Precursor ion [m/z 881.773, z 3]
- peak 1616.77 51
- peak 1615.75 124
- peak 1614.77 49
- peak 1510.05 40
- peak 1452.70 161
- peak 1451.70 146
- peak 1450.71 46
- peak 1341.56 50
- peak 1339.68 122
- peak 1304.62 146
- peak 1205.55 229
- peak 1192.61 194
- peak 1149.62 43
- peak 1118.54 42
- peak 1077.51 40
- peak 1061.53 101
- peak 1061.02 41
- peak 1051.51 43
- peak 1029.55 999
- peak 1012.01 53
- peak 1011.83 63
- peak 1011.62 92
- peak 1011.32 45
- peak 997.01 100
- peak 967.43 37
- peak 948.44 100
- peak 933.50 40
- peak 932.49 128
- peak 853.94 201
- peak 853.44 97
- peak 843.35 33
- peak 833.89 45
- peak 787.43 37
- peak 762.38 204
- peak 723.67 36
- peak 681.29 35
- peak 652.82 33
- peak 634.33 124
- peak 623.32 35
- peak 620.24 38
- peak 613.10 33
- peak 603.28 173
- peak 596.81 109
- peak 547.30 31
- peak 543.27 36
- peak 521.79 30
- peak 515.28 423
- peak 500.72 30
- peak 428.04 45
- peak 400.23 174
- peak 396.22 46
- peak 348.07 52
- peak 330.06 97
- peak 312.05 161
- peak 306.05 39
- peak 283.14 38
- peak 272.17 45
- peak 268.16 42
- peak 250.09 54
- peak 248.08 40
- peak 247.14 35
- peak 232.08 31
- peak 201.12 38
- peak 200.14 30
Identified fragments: 247.14 int. VF, 268.16 int. PAV, 272.17 a2, 396.22 int. PGLQ, 400.23 y3, 515.28 y9²⁺, 547.30 y4, 596.81 y10²⁺, 603.28 b10²⁺, 634.33 y5, 652.82 b11²⁺, 681.29 b5, 762.38 y6, 932.49 y8, 948.44 b8, 1029.55 y9, 1077.51 b9, 1192.61 y10, 1205.55 b10, 1304.62 b11, 1339.68 y11, 1451.70 b12, 1452.70 b12 M+1, 1614.77 b13
Call: WLEDHPAVEQVFYPGLQSFPQR
Confidence: 0.99
Molecular formula: C124H175N31O34 | Explained intensity: 62% | Protein match: L-methionine gamma-lyase (CCNA_03271, A0A0H3CCV9) | Species: Caulobacter vibrioides | Precursor neutral mass: 2642.297 Da

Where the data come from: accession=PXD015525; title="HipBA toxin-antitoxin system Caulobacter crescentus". Organism: Caulobacter vibrioides NA1000. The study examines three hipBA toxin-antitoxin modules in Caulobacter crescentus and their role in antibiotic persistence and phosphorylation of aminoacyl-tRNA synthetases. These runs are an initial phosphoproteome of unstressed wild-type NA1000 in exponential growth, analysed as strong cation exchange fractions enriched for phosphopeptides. Sample details: strain: NA1000; material: cells; genotype: wild type; time: exponential phase; medium: PYE; extract: SCX fraction, IMAC phosphopeptide enrichment. Protein cleavage by trypsin. Which instrument and fragmentation? Q Exactive and HCD.